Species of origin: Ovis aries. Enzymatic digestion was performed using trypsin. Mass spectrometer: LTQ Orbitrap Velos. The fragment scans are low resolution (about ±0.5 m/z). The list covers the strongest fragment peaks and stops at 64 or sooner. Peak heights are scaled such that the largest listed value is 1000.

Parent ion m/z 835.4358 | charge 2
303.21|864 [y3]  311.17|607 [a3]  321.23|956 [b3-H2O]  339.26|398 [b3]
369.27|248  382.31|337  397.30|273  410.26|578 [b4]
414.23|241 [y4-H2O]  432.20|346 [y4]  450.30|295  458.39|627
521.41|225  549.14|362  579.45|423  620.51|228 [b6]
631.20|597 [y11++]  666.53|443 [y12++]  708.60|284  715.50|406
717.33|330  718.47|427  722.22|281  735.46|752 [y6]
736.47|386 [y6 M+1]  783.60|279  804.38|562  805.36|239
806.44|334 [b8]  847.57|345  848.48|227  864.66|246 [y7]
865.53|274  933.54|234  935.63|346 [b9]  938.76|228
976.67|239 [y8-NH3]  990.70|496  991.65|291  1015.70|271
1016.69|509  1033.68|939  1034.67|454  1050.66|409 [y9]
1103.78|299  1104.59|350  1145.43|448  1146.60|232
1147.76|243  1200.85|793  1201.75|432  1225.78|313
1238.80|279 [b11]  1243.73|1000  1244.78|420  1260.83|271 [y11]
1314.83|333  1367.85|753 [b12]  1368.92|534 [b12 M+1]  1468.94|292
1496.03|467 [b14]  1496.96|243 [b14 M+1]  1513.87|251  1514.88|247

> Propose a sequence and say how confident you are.
1. [Gln->pyro-Glu]-QKVAPLGEEFREGAR (99%)

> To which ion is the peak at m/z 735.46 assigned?
Ion y6 is the peak at m/z 735.46: the last 6 residues (FREGAR), charge 1+.

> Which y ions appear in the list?
y3, y4, y6, y7, y9, y11 and y12.